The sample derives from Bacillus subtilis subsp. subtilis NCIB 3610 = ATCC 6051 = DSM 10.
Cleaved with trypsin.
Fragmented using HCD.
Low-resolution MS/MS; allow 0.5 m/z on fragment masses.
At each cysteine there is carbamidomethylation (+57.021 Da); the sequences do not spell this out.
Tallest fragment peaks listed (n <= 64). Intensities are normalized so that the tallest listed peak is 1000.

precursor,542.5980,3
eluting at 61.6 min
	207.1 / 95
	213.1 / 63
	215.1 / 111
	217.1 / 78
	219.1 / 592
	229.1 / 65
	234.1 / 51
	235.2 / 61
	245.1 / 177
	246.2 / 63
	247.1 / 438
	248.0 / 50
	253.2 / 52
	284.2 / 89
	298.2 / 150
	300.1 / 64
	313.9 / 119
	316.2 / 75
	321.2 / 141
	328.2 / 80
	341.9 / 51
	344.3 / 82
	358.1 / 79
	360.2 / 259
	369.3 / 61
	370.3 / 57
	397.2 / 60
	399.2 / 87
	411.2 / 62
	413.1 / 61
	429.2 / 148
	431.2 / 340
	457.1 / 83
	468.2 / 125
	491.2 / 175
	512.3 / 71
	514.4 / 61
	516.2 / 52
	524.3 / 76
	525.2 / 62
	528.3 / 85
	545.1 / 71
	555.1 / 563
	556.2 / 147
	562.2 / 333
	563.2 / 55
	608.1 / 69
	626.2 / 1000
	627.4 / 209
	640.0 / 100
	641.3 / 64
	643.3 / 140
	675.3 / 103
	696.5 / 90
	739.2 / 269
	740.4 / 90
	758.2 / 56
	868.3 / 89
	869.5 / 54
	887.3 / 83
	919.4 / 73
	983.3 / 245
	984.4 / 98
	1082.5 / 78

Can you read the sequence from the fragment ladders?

At charge 3+, a precursor m/z of 542.5980 gives a neutral mass of 1624.772 Da.

y ions: C-terminus first, starting mass water plus a proton (19.018):
y2 234.1: +215.1 = a gap that could be K/Q + S, or N + T
y3 321.2: +87.1 = S
y4 468.2: +147.0 = tentatively F, or M(+15.99)
y5 555.1: +86.9 = S
y6 626.2: +71.1 = A
y7 739.2: +113.0 = L/I
y8 868.3: +129.1 = E
y9 983.3: +115.0 = D
y10 1082.5: +99.2 = V
What remains between the final y ion and the whole peptide (MH+)? 543.3 = residues left unassigned

Here is the b series, read from the N-terminus and starting from a proton (1.007):
b2 247.1: +246.1 = a gap that could be D + M, or F + V, or M(+15.99) + V
b3 360.2: +113.1 = L/I
b4 431.2: +71.0 = A
b6 643.3: +212.1 = a gap that could be D + P, or L/I + V
b7 758.2: +114.9 = D
b8 887.3: +129.1 = E

Given the precursor mass, the b ion at 431.2 and the y ion at 1082.5 break bonds that are 113.1 apart: L/I

That gives {246.1}LALVDELAS{147.0}S{215.1}; these steps do not settle the rest. Any L could be I.

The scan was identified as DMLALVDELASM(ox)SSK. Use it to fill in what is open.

Gap 246.1 -> DM (246.067)
Gap 147.0 -> M(ox) (147.035)
Gap 215.1 -> SK (215.127)
The peptide's calculated mass is 1624.769 Da.

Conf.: 99%
Peak identities:
  217.1 y2-NH3
  219.1 a2
  229.1 b2-H2O
  234.1 y2
  247.1 b2
  321.2 y3
  360.2 b3
  413.1 b4-H2O
  431.2 b4
  468.2 y4
  516.2 a5
  555.1 y5
  556.2 y5 13C
  626.2 y6
  627.4 y6 13C
  643.3 b6
  739.2 y7
  758.2 b7
  868.3 y8
  869.5 y8 13C
  887.3 b8
  983.3 y9
  984.4 y9 13C
  1082.5 y10